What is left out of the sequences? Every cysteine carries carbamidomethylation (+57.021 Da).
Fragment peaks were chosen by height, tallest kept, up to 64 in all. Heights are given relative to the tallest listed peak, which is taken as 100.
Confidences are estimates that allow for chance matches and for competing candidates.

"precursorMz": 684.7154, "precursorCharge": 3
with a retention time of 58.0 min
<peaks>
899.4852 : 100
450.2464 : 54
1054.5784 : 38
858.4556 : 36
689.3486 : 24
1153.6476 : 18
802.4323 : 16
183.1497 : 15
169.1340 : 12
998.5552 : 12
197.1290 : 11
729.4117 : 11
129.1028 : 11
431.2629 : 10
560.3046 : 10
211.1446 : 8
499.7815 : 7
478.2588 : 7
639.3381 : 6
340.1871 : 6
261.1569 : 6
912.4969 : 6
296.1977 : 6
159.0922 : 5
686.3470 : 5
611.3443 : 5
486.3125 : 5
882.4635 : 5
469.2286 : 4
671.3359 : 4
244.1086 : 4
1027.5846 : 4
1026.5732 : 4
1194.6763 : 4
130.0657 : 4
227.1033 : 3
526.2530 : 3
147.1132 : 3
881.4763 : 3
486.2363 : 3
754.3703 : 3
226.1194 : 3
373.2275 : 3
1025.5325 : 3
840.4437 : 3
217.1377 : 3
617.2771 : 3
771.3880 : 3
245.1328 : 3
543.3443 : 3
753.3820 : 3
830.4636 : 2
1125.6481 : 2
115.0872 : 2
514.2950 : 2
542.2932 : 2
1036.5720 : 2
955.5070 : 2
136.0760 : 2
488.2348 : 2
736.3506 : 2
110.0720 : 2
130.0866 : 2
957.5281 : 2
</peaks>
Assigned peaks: y1 = 147.1132; y2 = 261.1569; y4 = 431.2629; y5 = 560.3046; y6 = 689.3486; y7 = 802.4323; y8 = 899.4852; y8 2+ = 450.2464; y9 = 998.5552; y9 2+ = 499.7815; y11 = 1194.6763; b3 = 373.2275; b4 = 486.3125; b6 = 729.4117; b7 = 858.4556; b8 = 955.5070; b8 2+ = 478.2588; b9 = 1054.5784; b10 = 1153.6476; y1-H2O = 129.1028; y1-NH3 = 130.0866; y5-H2O = 542.2932; y6-H2O = 671.3359; y8-H2O = 881.4763; y8-NH3 = 882.4635; b9-H2O = 1036.5720; a7 = 830.4636; a10 = 1125.6481; precursor 2+ = 1026.5732; internal PV-CO = 169.1340; internal PL-CO = 183.1497; internal PV = 197.1290; internal PL = 211.1446; internal LM-CO = 217.1377; internal EP = 227.1033; internal GW = 244.1086; internal LM = 245.1328; internal PVV = 296.1977; internal PLE = 340.1871; internal PLEE = 469.2286; internal LGWE = 486.2363; internal MLGW = 488.2348; internal PLEEG = 526.2530; internal PLEEGL = 639.3381; immonium W = 159.0922
Proposed sequence: KLMLGWEPVVPLEEGLNK
Confidence: very high, 99%
Modifications: none; Elemental formula: C95H154N22O26S; Theoretical neutral mass: 2051.1125 Da; Precursor error: +5.8 ppm

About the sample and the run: The sample was sourced from Homo sapiens. Fragmentation was done with HCD.